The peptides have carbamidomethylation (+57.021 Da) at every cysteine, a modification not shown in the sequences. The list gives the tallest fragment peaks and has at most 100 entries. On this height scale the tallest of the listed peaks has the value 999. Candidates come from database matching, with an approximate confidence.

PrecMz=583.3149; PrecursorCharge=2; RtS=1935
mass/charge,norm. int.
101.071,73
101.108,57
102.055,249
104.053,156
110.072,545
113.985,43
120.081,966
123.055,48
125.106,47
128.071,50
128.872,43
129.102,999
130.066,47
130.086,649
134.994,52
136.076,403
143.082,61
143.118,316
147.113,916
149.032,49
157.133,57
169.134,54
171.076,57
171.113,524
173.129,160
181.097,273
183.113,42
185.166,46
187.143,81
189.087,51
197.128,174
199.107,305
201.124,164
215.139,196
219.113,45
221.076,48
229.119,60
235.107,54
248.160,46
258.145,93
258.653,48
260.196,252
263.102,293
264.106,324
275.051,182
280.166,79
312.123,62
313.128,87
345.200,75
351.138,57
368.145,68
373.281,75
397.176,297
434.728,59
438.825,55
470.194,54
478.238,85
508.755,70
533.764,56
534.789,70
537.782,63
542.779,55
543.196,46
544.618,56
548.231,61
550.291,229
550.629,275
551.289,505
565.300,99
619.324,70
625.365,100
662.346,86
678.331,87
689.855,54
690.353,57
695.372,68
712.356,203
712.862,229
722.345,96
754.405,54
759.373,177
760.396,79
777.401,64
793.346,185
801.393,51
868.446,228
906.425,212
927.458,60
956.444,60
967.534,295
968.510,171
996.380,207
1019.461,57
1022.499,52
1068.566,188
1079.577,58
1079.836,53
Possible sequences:
  PTVNEHDLLK, probability 99%
Modified residues: none
Monoisotopic mass: 1164.6139 Da
Mass error: +1.2 ppm
Share of listed intensity explained: 41%
Backbone bonds with an ion: 8 of 9
From protein: Vacuolar protein sorting-associated protein 4B (VPS4B, O75351)
Location: 423-432
Observed mass: 1164.615 Da
Ions assigned: 101.108 is imm. K; 102.055 is imm. E; 110.072 is imm. H; 129.102 is y1-H2O; 130.086 is y1-NH3; 147.113 is y1; 171.113 is a2; 181.097 is b2-H2O; 199.107 is b2; 260.196 is y2; 280.166 is b3-H2O; 373.281 is y3; 397.176 is b7(2+); 434.728 is y7(2+); 534.789 is y9(2+); 625.365 is y5; 754.405 is y6; 793.346 is b7; 868.446 is y7; 906.425 is b8; 1068.566 is y9

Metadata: Derived from Homo sapiens. Digestion was done with trypsin. Fragmentation type: HCD.